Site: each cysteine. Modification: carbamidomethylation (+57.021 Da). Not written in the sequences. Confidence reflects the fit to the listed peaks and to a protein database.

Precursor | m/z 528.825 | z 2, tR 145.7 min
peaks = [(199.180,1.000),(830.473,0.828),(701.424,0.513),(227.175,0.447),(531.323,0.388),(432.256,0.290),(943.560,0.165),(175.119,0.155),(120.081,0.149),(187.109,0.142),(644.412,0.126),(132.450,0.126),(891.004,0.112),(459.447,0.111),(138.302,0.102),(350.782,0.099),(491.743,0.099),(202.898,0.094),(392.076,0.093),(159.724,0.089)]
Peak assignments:
m/z 175.12: y(1)
m/z 187.11: internal-VS
m/z 199.18: a(2)
m/z 227.18: b(2)
m/z 432.26: y(4)
m/z 531.32: y(5)
m/z 644.41: y(6)
m/z 701.42: y(7)
m/z 830.47: y(8)
m/z 943.56: y(9)
Interpretation: LLEGLVSGLR, 0.99
Modified residues: none; Cleavages seen: 7 of 9; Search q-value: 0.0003; Protein match: CBM20 domain-containing protein (LOC112295256, A0A2K1J155); Protein's organism: Physcomitrium patens; Precursor neutral mass: 1055.635 Da; Order not shown by the fragments: S7-L9

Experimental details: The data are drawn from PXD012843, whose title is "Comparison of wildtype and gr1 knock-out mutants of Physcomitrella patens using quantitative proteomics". Source species: Physcomitrium patens. Sample details: material: protonema; treatment: high light; time: 1 h; mixed genotypes: wild type background (plastid roGFP2 sensor line) and gr1 knockout. Peptides were produced with trypsin as the protease. Acquisition details: instrument Q Exactive, fragmentation HCD.